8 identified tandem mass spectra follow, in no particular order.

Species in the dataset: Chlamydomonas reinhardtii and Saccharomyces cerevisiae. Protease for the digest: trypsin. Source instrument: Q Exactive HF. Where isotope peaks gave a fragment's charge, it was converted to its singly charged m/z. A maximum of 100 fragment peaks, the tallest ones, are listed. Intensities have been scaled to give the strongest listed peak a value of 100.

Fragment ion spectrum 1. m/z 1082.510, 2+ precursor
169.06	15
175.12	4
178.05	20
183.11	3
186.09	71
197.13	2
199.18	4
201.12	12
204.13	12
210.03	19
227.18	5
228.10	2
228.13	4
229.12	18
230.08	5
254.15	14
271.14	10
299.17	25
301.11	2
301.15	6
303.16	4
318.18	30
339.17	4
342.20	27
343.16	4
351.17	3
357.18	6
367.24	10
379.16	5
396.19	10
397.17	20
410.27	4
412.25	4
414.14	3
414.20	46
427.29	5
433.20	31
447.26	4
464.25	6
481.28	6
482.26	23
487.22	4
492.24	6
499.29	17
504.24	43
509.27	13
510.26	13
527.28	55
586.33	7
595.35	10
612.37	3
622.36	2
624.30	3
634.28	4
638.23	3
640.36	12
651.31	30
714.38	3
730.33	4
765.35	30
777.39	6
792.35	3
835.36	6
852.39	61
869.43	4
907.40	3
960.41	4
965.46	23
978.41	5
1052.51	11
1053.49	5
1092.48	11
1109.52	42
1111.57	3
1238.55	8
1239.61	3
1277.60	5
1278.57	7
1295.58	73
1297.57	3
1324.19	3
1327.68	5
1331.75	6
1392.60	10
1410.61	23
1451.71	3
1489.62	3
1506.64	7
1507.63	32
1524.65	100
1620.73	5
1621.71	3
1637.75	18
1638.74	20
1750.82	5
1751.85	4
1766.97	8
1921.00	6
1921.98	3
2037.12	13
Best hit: GQLDLINDGEGSLSNFADNGK
Probability correct: 99%
Runners-up: -
Calculated mass: 2163.0080 Da
Protein: Cysteine--tRNA ligase (YNL247W, P53852)
Location: 315-335
Taxon: Saccharomyces cerevisiae
Precursor neutral mass: 2163.005 Da
Peak labels:
mz,ion
204.13,y2
318.18,y3
433.20,y4
504.24,y5
651.31,y6
765.35,y7
852.39,y8
965.46,y9
1052.51,y10
1109.52,y11
1238.55,y12
1295.58,y13
1410.61,y14
1524.65,y15
1637.75,y16
1750.82,y17
186.09,b2
299.17,b3
414.20,b4
527.28,b5
640.36,b6
869.43,b8
301.15,y3-NH3
487.22,y5-NH3
634.28,y6-NH3
835.36,y8-NH3
1278.57,y13-NH3
1392.60,y14-H2O
1506.64,y15-H2O
1507.63,y15-NH3
1620.73,y16-NH3
169.06,b2-NH3
396.19,b4-H2O
397.17,b4-NH3
509.27,b5-H2O
510.26,b5-NH3
622.36,b6-H2O
499.29,a5
612.37,a6
183.11,SL-H2O internal
199.18,LI-CO internal
201.12,SL internal
227.18,LI internal
228.13,IN internal
229.12,LD internal
230.08,ND internal
301.11,ADN internal
342.20,LDL internal
343.16,IND internal
357.18,QLD internal

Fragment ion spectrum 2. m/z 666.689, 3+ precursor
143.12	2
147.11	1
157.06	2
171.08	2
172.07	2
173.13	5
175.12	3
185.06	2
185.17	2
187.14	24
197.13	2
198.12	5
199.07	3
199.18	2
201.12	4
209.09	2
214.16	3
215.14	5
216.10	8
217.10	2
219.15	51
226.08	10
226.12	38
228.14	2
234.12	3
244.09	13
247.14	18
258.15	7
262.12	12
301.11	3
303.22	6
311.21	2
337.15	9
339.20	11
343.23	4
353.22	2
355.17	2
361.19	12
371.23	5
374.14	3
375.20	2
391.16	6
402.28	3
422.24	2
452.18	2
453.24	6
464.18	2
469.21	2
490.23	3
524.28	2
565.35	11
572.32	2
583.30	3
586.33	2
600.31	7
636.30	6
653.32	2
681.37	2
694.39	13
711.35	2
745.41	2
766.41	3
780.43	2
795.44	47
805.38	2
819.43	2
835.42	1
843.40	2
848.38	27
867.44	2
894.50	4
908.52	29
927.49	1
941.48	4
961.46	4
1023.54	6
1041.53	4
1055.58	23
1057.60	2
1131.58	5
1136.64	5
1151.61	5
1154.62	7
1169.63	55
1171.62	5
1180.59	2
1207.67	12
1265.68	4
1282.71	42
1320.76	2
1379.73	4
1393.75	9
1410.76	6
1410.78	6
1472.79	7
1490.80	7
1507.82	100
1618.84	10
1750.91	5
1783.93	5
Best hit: TLNGEYIALEKLESVYR
Probability correct: 90%
Runners-up: -
Calculated mass: 1997.0470 Da
Protein: Long-chain-fatty-acid--CoA ligase 3 (FAA3, P39002)
Location: 556-572
Taxon: Saccharomyces cerevisiae
Precursor neutral mass: 1997.045 Da
Peak labels:
mz,ion
175.12,y1
524.28,y4
653.32,y5
766.41,y6
894.50,y7
1023.54,y8
1136.64,y9
1207.67,y10
1320.76,y11
1783.93,y15
215.14,b2
636.30,y5-NH3
197.13,b2-H2O
187.14,a2

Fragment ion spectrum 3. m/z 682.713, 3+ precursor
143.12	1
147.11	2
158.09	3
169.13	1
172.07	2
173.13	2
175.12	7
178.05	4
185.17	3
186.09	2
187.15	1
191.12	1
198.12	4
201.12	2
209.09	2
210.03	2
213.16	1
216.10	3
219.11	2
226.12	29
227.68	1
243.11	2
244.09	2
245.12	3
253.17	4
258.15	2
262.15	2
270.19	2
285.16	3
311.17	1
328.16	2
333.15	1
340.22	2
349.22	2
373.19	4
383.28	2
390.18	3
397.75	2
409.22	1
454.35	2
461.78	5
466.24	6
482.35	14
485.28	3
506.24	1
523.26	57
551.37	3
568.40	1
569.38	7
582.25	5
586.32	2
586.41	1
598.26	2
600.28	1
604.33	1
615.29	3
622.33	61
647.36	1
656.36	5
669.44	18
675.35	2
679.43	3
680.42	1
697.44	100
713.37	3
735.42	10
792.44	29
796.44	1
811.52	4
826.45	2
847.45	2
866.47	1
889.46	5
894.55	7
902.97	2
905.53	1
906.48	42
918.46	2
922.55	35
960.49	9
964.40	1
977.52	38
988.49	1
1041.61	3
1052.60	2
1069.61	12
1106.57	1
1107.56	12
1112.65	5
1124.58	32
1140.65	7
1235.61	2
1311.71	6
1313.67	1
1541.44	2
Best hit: IRLVSQPQFANGLVGGFSR
Probability correct: 99%
Runners-up: -
Calculated mass: 2045.1170 Da
Protein: Mitochondrial phosphate carrier protein (MIR1, P23641)
Location: 141-159
Taxon: Saccharomyces cerevisiae
Precursor neutral mass: 2045.117 Da
Peak labels:
mz,ion
175.12,y1
262.15,y2
409.22,y3
466.24,y4
523.26,y5
622.33,y6
735.42,y7
792.44,y8
906.48,y9
977.52,y10
1124.58,y11
675.35,y13^2
270.19,b2
383.28,b3
482.35,b4
569.38,b5
697.44,b6
349.22,b6^2
397.75,b7^2
922.55,b8
461.78,b8^2
1069.61,b9
1140.65,b10
1311.71,b12
656.36,b12^2
158.09,y1-NH3
245.12,y2-NH3
506.24,y5-NH3
889.46,y9-NH3
960.49,y10-NH3
1106.57,y11-H2O
1107.56,y11-NH3
1235.61,y12-NH3
253.17,b2-NH3
551.37,b5-H2O
679.43,b6-H2O
340.22,b6-H2O^2
905.53,b8-NH3
647.36,b12-H2O^2
454.35,a4
669.44,a6
894.55,a8
1041.61,a9
172.07,NG internal
185.17,LV-CO internal
186.09,AN internal
191.12,FA-CO internal
198.12,QP-CO internal
213.16,LV internal
216.10,SQ internal
219.11,FA internal
226.12,QP internal
243.11,ANG internal
285.16,NGL internal
333.15,FAN internal
373.19,PQF internal
390.18,FANG internal
615.29,PQFANG internal

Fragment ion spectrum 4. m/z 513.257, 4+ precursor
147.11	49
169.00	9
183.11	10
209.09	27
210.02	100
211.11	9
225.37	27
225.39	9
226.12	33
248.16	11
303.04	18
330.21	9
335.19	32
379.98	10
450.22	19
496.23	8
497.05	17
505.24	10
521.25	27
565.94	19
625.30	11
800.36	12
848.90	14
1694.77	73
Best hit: LNKPSSNSKKDSNEADSTK
Probability correct: 90%
Runners-up: -
Calculated mass: 2048.9974 Da
Protein: Endoplasmic reticulum transmembrane protein 1 (YET1, P35723)
Location: 143-161
Taxon: Saccharomyces cerevisiae
Precursor neutral mass: 2048.999 Da
Peak labels:
mz,ion
147.11,y1
248.16,y2
335.19,y3
450.22,y4
521.25,y5
1694.77,y16
211.11,b2-NH3

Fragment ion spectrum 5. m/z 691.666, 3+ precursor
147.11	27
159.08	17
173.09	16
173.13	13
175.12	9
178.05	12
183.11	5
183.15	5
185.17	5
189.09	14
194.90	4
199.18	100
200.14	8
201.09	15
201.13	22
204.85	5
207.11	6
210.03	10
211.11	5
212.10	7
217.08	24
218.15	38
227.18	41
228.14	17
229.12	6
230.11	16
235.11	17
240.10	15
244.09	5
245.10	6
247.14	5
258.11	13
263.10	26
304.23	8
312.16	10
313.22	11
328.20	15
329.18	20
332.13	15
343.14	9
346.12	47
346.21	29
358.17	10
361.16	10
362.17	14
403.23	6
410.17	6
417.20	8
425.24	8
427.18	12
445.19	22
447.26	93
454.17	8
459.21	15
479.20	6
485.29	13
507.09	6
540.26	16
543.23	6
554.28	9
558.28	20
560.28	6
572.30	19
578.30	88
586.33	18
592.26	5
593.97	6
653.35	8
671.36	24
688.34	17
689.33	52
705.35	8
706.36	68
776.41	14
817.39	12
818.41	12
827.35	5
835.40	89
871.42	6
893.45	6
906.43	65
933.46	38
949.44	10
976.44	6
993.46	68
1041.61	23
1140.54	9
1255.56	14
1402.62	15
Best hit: LLSEEVFDFSAEQMTQAK
Probability correct: 99%
Runners-up: -
Calculated mass: 2071.9772 Da
Protein: Exportin-1 (CRM1, P30822)
Location: 161-178
Taxon: Saccharomyces cerevisiae
Precursor neutral mass: 2071.976 Da
Peak labels:
mz,ion
147.11,y1
218.15,y2
346.21,y3
447.26,y4
578.30,y5
706.36,y6
835.40,y7
906.43,y8
993.46,y9
1140.54,y10
1255.56,y11
1402.62,y12
227.18,b2
572.30,b5
671.36,b6
933.46,b8
200.14,y2-H2O
201.13,y2-NH3
328.20,y3-H2O
329.18,y3-NH3
560.28,y5-H2O
688.34,y6-H2O
689.33,y6-NH3
817.39,y7-H2O
976.44,y9-NH3
425.24,b4-H2O
554.28,b5-H2O
653.35,b6-H2O
199.18,a2
159.08,SA internal
173.09,AE-CO internal
189.09,SE-CO internal
201.09,AE internal
207.11,FS-CO internal
211.11,EV-H2O internal
212.10,TQ-H2O internal
217.08,SE internal
229.12,EV internal
230.11,TQ internal
235.11,FS internal
240.10,EQ-H2O internal
247.14,VF internal
258.11,EQ internal
263.10,FD internal
346.12,SEE internal
362.17,VFD internal
410.17,FDF internal
445.19,SEEV internal
459.21,LSEE internal

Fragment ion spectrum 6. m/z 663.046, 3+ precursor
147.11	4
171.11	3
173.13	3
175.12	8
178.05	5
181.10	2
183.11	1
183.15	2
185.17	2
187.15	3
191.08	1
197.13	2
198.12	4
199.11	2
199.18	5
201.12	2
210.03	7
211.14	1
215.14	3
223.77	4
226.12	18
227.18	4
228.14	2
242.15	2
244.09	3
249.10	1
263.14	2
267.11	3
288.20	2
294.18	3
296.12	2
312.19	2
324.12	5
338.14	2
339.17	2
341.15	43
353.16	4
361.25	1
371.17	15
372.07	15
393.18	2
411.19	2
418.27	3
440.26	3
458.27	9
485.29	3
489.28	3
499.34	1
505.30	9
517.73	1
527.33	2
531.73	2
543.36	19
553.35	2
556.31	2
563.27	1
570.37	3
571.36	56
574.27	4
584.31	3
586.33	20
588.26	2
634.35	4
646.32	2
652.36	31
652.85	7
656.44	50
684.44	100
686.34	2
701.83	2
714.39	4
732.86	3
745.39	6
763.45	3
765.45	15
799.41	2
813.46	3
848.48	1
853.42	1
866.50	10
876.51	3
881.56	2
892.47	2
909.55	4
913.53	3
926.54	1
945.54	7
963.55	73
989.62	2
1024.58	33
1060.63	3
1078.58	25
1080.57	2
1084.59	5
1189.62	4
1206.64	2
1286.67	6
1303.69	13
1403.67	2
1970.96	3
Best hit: RSITIIPQDPTLFSGTIK
Probability correct: 99%
Runners-up: -
Calculated mass: 1986.1150 Da
Protein: ATP-dependent bile acid permease (YBT1, P32386)
Location: 1456-1473
Taxon: Saccharomyces cerevisiae
Precursor neutral mass: 1986.116 Da
Peak labels:
mz,ion
147.11,y1
361.25,y3
418.27,y4
505.30,y5
765.45,y7
866.50,y8
963.55,y9
1078.58,y10
1206.64,y11
1303.69,y12
458.27,b4
571.36,b5
684.44,b6
909.55,b8
1024.58,b9
201.12,y4-NH3^2
848.48,y8-H2O
945.54,y9-H2O
1189.62,y11-NH3
1286.67,y12-NH3
440.26,b4-H2O
553.35,b5-H2O
543.36,a5
656.44,a6
881.56,a8
171.11,PT-CO internal
181.10,PT-H2O internal
183.15,IP-CO internal
187.15,IT-CO internal
197.13,IT-H2O internal
198.12,PQ-CO internal
199.11,PT internal
199.18,II-CO internal
211.14,IP internal
215.14,IT internal
226.12,PQ internal
227.18,II internal
244.09,QD internal
294.18,PTL-H2O internal
312.19,PTL internal
341.15,PQD internal
393.18,FSGT internal

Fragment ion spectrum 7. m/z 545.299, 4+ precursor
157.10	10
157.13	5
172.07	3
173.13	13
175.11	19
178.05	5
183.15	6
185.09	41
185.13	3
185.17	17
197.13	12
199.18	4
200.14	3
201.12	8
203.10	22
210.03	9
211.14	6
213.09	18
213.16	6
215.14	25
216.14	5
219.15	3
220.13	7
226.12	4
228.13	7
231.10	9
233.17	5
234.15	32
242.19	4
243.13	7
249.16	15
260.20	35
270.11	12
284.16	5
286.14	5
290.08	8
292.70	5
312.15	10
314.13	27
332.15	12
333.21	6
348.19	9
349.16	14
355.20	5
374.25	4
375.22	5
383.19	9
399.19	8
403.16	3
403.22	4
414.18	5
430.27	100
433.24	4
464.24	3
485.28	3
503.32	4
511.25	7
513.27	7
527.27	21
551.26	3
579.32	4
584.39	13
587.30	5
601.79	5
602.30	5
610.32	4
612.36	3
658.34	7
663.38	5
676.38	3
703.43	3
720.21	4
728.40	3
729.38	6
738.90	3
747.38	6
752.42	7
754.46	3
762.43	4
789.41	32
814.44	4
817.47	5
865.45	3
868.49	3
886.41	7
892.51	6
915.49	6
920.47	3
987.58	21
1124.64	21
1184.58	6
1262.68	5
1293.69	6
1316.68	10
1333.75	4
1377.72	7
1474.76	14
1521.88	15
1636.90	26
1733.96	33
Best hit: TTELPDGIQVHGLNSIKDLK
Probability correct: 99%
Runners-up: -
Calculated mass: 2177.1692 Da
Protein: Pentafunctional AROM polypeptide (ARO1, P08566)
Location: 784-803
Taxon: Saccharomyces cerevisiae
Precursor neutral mass: 2177.167 Da
Peak labels:
mz,ion
260.20,y2
375.22,y3
503.32,y4
703.43,y6
817.47,y7
987.58,y9
1124.64,y10
612.36,y11^2
676.38,y12^2
1521.88,y14
1636.90,y15
1733.96,y16
203.10,b2
332.15,b3
242.19,y2-H2O
1333.75,y12-H2O
185.09,b2-H2O
314.13,b3-H2O
587.30,b11-H2O^2
175.11,a2
270.11,PDG internal
286.14,DGI internal
383.19,LPDG internal
511.25,PDGIQ internal
610.32,PDGIQV internal

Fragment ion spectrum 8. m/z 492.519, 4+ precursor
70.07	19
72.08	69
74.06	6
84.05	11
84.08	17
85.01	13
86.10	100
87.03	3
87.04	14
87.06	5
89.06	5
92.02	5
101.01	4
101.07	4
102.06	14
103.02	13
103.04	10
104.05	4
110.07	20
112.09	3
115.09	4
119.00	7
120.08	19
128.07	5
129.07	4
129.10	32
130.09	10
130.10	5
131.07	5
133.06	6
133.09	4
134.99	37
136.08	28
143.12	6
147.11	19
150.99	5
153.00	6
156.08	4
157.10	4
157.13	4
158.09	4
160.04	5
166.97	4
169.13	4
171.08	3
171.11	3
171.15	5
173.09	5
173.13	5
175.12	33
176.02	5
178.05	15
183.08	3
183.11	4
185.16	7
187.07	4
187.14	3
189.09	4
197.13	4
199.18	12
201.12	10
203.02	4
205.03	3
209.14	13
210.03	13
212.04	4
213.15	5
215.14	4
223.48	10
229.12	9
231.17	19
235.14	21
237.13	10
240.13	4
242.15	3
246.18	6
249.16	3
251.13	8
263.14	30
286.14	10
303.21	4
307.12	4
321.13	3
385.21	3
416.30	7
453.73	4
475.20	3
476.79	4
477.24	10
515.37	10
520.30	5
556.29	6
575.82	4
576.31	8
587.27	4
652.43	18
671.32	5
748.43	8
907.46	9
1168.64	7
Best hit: VGEVSDIVESGSGVHVIKR
Probability correct: 99%
Runners-up: -
Calculated mass: 1966.0484 Da
Protein: Peptidyl-prolyl cis-trans isomerase ESS1 (ESS1, P22696)
Location: 150-168
Taxon: Saccharomyces cerevisiae
Precursor neutral mass: 1966.047 Da
Peak labels:
mz,ion
175.12,y1
303.21,y2
416.30,y3
515.37,y4
652.43,y5
476.79,y9^2
520.30,y10^2
1168.64,y11
157.10,b2
286.14,b3
385.21,b4
587.27,b6
158.09,y1-NH3
575.82,y11-H2O^2
576.31,y11-NH3^2
129.10,a2
72.08,Imm-V
84.05,Imm-E-H2O
84.08,Imm-K-NH3
86.10,Imm-L/I
102.06,Imm-E
110.07,Imm-H
112.09,Imm-R-NH3